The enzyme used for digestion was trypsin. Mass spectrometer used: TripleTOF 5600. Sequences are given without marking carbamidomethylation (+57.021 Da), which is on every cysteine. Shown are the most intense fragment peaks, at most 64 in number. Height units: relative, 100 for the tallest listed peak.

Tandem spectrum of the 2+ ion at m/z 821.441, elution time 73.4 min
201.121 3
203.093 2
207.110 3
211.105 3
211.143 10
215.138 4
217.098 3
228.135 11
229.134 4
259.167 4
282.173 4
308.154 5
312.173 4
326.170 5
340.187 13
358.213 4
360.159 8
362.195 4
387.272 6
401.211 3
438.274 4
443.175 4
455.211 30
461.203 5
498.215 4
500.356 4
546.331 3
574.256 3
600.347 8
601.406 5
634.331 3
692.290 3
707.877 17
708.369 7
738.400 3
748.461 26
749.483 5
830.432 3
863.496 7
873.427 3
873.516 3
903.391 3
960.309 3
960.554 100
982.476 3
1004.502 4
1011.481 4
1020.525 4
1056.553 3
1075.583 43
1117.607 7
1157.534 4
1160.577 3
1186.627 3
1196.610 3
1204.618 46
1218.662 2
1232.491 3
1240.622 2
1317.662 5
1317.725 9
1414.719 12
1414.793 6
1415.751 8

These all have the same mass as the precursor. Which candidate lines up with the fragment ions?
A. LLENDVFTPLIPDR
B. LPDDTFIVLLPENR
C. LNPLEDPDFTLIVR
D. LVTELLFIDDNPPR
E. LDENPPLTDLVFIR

C

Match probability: 0.99
Peaks accounted for:
960.554  y8
1204.618  y10
1075.583  y9
748.461  y6
707.877  y12^2
340.187  int(PLE)
228.135  b2
211.143  int(PL)
1317.725  y11
863.496  y7
387.272  y3
601.406  y5
461.203  int(PDFT)
215.138  int(TL)
438.274  b4
500.356  y4
211.105  b2-NH3
1186.627  y10-H2O